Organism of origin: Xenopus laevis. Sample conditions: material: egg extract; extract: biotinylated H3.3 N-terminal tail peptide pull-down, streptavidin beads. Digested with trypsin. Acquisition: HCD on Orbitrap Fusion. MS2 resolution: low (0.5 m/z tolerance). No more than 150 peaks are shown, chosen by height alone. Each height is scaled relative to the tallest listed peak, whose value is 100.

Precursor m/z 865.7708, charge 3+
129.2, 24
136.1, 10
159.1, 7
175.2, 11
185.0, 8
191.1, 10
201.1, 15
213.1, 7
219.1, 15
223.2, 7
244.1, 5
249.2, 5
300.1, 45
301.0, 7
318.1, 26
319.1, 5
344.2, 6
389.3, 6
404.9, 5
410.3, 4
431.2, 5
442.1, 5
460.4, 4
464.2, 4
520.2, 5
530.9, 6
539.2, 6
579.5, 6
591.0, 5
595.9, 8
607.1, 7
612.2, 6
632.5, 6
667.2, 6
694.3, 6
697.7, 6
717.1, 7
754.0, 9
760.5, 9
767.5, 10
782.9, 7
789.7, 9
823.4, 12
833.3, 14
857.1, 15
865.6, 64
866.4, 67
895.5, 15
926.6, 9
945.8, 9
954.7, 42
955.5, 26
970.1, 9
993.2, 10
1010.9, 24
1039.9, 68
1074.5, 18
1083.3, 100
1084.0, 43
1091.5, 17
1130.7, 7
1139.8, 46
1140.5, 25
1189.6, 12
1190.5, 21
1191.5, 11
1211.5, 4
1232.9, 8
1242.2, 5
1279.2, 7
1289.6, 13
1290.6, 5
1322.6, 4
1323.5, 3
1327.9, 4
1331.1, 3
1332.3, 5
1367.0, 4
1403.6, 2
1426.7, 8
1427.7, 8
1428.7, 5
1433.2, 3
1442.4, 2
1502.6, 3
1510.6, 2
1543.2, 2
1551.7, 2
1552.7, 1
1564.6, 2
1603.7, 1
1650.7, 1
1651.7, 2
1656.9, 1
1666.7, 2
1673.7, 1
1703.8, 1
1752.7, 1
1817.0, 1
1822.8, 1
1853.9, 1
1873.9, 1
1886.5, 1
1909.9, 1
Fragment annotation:
175.2,y1
191.1,a2
201.1,b2-H2O
219.1,b2
244.1,y2-H2O
300.1,b3-H2O
318.1,b3
431.2,b4
595.9,y11++
833.3,y7
954.7,y18++
1010.9,y19++
1039.9,y20++
1083.3,y21++
1091.5,y10
1130.7,y22-H2O++
1139.8,y22++
1190.5,y11
1191.5,y11 13C
1211.5,b24++
1232.9,y24++
1289.6,y12
1290.6,y12 13C
1426.7,y13
1427.7,y13 13C
1650.7,y15
Peptide candidates:
1. MSVLSGIGSLSHHVVSGNSNQELSR, 99%
Monoisotopic mass: 2594.2871 Da
Precursor error: +1.3 ppm
Share of listed intensity explained: 46%
Bonds covered: 14 of 24
Residues whose order the peaks leave open: G8-L10, S11-H12, S16-N18, S19-S24